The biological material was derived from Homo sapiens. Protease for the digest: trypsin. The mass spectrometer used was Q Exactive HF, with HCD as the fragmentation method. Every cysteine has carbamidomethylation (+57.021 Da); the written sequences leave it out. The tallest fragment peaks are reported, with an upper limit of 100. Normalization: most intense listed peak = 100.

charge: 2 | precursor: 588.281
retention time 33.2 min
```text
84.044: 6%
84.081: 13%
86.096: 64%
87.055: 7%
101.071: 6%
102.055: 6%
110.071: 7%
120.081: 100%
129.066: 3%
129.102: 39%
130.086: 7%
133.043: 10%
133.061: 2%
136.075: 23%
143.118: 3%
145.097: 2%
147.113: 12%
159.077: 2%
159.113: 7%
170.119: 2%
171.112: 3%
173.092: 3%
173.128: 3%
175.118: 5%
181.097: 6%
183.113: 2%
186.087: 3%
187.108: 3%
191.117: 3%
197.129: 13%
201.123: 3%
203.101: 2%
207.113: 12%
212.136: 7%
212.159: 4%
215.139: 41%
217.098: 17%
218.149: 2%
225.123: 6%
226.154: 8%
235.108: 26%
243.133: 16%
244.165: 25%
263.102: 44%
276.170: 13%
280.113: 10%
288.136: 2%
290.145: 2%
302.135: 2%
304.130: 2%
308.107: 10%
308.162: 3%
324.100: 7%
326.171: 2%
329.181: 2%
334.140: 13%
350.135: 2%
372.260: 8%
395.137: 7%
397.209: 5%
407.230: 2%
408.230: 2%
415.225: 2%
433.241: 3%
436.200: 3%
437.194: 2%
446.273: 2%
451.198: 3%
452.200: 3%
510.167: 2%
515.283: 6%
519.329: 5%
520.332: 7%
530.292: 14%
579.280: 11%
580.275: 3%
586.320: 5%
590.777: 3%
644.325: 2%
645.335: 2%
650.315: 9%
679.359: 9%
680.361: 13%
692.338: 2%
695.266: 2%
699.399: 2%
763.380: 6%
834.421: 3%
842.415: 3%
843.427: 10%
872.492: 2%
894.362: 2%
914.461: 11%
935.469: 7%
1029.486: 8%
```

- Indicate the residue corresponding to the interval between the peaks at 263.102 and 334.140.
  Peak-to-peak difference 71.038; matches alanine (A), residue mass 71.037.

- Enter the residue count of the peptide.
  Peptide length = 9 residues.

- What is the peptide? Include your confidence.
  FDAYCFKPK (secure, 99%)

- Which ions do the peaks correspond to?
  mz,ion
147.113,y1
244.165,y2
372.260,y3
519.329,y4
679.359,y5
842.415,y6
263.102,b2
334.140,b3
129.102,y1-H2O
130.086,y1-NH3
226.154,y2-H2O
235.108,a2
579.280,precursor-H2O++
350.135,internal DAY
395.137,internal AYC
436.200,internal CFK
510.167,internal DAYC
84.081,imm K-NH3
120.081,imm F
133.043,imm C(cam)
136.075,imm Y

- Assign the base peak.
  The peak at m/z 120.081 comes from imm F, that is, the immonium ion of phenylalanine.

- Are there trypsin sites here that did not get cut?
  None present.

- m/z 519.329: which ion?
  m/z 519.329 is assigned as y4, that is, the last 4 residues (FKPK), charge 1+.

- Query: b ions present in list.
  b2 and b3.